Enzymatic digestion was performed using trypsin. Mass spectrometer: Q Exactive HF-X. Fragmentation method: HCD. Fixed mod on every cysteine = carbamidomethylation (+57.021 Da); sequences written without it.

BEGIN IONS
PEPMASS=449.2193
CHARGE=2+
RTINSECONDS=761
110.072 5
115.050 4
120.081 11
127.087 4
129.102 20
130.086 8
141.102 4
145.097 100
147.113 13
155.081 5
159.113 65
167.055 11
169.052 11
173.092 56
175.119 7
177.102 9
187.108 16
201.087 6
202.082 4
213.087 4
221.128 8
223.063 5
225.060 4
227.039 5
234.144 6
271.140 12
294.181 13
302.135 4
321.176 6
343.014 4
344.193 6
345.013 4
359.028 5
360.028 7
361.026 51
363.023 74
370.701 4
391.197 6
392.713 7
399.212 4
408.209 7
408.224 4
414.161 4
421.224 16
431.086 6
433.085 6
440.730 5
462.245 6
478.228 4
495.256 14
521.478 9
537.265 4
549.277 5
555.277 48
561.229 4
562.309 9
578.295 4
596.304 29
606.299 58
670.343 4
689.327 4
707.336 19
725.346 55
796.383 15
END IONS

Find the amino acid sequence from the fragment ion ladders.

The precursor, m/z 449.2193 with charge state 2+, has neutral mass 896.424 Da.

The y series goes from the C-terminus, and its starting value is water plus a proton (19.018):
y1 147.113: +128.095 = K
y2 294.181: +147.068 = F
y3 408.224: +114.043 = N
y4 495.256: +87.032 = S
y5 596.304: +101.048 = T
y6 725.346: +129.042 = E
y7 796.383: +71.037 = A
From the last y ion to the intact peptide (MH+): 101.05 = T

b ladder (N-terminus first), start = proton (1.007):
b2 173.092: +172.085 = a gap (could be A + T, in either order)
b3 302.135: +129.043 = E

The peptide matched here is TAETSNFK; its mass is calculated as 896.424 Da.

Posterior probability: 99%
Fragment annotation: 120.081 (imm(F)); 129.102 (y(1)-H2O); 130.086 (y(1)-NH3); 145.097 (a(2)); 147.113 (y(1)); 155.081 (b(2)-H2O); 173.092 (b(2)); 294.181 (y(2)); 302.135 (b(3)); 391.197 (y(3)-NH3); 408.224 (y(3)); 478.228 (y(4)-NH3); 495.256 (y(4)); 578.295 (y(5)-H2O); 596.304 (y(5)); 707.336 (y(6)-H2O); 725.346 (y(6)); 796.383 (y(7))